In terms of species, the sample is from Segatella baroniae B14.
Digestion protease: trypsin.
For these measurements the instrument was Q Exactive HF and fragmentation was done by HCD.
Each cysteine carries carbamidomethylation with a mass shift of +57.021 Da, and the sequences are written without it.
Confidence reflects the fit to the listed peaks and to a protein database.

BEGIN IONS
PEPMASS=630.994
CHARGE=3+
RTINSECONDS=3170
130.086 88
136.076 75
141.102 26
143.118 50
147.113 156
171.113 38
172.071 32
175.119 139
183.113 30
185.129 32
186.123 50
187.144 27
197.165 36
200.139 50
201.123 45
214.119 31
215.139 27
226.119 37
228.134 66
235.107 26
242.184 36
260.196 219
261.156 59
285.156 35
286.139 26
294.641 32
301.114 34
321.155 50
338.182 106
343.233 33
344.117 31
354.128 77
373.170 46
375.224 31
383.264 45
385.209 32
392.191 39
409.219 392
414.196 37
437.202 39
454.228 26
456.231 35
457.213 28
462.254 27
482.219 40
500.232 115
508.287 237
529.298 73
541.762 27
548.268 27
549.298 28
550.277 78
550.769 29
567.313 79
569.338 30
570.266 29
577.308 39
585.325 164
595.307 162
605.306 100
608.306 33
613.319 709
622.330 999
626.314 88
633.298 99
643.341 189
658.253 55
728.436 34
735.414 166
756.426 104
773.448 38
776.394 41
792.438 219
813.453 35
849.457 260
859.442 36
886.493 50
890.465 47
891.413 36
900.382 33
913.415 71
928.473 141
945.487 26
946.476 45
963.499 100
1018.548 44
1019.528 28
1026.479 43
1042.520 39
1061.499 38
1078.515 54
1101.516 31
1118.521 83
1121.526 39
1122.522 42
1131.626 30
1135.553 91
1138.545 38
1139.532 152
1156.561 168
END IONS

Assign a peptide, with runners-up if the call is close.
KTLGENIGDNGGINVAYR
Est. probability: 99%

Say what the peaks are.
y1 +R (175.119), y2 +Y (338.182), y3 +A (409.219), y4 +V (508.287), y5 +N (622.330), y6 +I (735.414), y7 +G (792.438), y8 +G (849.457), y9 +N (963.499), y11 +GD (1135.553), b3 +KTL (343.233), b5 +GE (529.298), b6 +N (643.341), b7 +I (756.426), b8 +G (813.453), b9 +D (928.473), b10 +N (1042.520), b11²⁺ +G (550.277), b12 +G (1156.561), y2-NH3 (321.155), y3-NH3 (392.191), y5-NH3 (605.306), y9-NH3 (946.476), y10-NH3 (1061.499), y11-NH3 (1118.521), b6-NH3 (626.314), b9-NH3²⁺ (456.231), b11-NH3²⁺ (541.762), b12-H2O (1138.545), b12-NH3 (1139.532), b12-NH3²⁺ (570.266), LG-CO internal (143.118), LG internal (171.113), NG internal (172.071), NV-CO internal (186.123), TL-CO internal (187.144), NI-CO internal (200.139), NV internal (214.119), TL internal (215.139), NI internal (228.134), AY internal (235.107), NIG internal (285.156), IGD internal (286.139), GEN internal (301.114), LGEN internal (414.196), imm(Y) (136.076)

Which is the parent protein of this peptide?
Endopeptidase PepO (pepO, D8DW82), residues 570 to 587.

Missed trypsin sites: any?
The chain stayed uncut after K1, which makes 1.

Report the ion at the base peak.
The ion y5 accounts for m/z 622.330: the last 5 residues (NVAYR), charge 1+.

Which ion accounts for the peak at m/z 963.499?
Ion y9 is the peak at m/z 963.499: the last 9 residues (NGGINVAYR), charge 1+.